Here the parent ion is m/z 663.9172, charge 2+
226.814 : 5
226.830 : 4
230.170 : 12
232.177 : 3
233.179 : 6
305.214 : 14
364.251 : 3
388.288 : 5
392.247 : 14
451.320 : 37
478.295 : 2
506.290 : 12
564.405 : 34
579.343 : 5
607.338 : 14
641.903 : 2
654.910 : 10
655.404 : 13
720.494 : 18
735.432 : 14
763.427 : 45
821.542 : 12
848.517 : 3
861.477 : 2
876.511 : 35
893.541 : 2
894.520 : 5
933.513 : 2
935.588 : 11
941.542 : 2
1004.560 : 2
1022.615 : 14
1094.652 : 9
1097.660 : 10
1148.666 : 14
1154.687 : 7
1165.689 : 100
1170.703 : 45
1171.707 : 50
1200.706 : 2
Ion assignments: 451.320 = y1 +K[TMTpro], 564.405 = y2 +L, 720.494 = y4 +GV, 821.542 = y5 +T, 935.588 = y6 +N, 392.247 = b1 +[TMTpro]-S, 506.290 = b2 +N, 607.338 = b3 +T, 763.427 = b5 +GV, 876.511 = b6 +L, 364.251 = a1, 478.295 = a2, 579.343 = a3, 735.432 = a5, 848.517 = a6, 654.910 = parent-H2O++, 655.404 = parent-NH3++, 305.214 = whole tag
Assignment: [TMTpro]-SNTGVLK[TMTpro], 0.95
Molecular formula: C46[13C]14H105N11[15N]4O17
Precursor error: +2.6 ppm
Intensity explained: 50%
Backbone bonds with an ion: 5 of 6
Protein's organism: Bdellovibrio bacteriovorus
Precursor neutral mass: 1325.820 Da

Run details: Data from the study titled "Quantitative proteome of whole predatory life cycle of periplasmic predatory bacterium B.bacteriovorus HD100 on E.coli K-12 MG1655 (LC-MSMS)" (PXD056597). Organism(s): Bdellovibrio bacteriovorus HD100. Experimental condition: strain: HD100 and K-12 MG1655; material: cell pellet; genotype: wild type; medium: Ca/HEPES buffer. Digested with trypsin. These spectra were measured on Orbitrap Fusion Lumos.